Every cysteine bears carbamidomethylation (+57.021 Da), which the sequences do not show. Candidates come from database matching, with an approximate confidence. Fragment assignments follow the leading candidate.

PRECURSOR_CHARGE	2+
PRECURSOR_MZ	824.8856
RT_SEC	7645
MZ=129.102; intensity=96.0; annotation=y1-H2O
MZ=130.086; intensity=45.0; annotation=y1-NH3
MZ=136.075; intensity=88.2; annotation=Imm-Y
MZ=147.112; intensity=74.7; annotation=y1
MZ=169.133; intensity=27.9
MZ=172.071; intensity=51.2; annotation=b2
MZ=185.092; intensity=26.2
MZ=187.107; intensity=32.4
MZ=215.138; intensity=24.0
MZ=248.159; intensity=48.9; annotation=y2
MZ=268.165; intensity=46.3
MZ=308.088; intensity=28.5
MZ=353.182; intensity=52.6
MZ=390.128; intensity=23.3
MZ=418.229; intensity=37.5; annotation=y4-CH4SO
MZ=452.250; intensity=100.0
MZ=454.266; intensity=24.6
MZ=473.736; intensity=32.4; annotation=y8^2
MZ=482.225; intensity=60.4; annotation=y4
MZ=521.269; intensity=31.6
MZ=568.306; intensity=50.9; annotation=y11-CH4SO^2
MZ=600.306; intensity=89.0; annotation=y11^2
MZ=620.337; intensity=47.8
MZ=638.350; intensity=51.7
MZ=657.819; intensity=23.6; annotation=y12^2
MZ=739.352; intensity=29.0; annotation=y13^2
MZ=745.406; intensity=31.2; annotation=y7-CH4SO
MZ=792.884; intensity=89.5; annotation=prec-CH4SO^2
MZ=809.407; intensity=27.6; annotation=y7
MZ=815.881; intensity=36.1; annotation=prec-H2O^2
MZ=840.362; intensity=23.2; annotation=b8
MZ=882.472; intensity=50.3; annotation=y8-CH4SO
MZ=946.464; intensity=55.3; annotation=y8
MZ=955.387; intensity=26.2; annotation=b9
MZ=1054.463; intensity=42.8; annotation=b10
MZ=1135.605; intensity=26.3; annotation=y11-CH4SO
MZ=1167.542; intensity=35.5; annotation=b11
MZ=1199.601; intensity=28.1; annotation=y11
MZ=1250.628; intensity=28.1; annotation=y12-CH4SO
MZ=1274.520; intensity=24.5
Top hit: GNYDGPVHDVISM(ox)TK
Confidence: secure, 99%
Mods: oxidation on M13 | Chemical formula: C70H109N19O25S | Theoretical neutral mass: 1647.7563 Da | Error: +0.2 ppm | Backbone bonds with an ion: 10 of 14 | Order taken from the database: G1-N2, G5-V7, S12-M13

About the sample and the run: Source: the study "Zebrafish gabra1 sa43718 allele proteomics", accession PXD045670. organism=Danio rerio. TCA precipitation, PreOmics iST tryptic digestion, C18 nanoLC (180 min gradient), Q Exactive Plus DDA top10 positive mode, label-free spectral counts. Sample conditions: material: whole brain homogenate. The peptides come from proteins digested with trypsin.